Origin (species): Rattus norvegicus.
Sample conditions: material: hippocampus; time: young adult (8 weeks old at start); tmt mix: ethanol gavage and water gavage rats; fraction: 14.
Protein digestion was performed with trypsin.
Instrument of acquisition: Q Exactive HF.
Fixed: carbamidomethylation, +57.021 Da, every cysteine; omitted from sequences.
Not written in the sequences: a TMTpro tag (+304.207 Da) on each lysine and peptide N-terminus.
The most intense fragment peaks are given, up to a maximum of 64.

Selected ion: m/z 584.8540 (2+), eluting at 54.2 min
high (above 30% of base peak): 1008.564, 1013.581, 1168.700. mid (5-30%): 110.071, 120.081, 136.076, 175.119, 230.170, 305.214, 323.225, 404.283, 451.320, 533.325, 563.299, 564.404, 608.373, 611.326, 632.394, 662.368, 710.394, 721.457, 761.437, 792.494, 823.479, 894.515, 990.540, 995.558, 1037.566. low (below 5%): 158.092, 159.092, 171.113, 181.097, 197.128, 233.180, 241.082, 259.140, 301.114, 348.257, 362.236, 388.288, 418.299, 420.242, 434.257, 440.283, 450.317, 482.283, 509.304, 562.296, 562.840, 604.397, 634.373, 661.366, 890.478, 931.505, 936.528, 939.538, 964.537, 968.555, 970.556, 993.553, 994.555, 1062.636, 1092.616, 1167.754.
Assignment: GFVIATTR
ID confidence: good, 90%
Runners-up: none in contention
Monoisotopic mass: 1167.6936 Da; Error: -0.2 ppm; Bond coverage: 6 of 7; Source protein: Vacuolar protein sorting-associated protein 18 homolog (Vps18, F7F0E9); Protein's organism: Rattus norvegicus; Stretches of unproven order: none
Fragment matches: 175.119 [y1]; 362.236 [b1]; 509.304 [b2]; 608.373 [b3]; 721.457 [b4]; 792.494 [b5]; 158.092 [y1-NH3]; 259.140 [y2-NH3]; 1168.700 [precursor]; 120.081 [imm. F]; 305.214 [whole tag]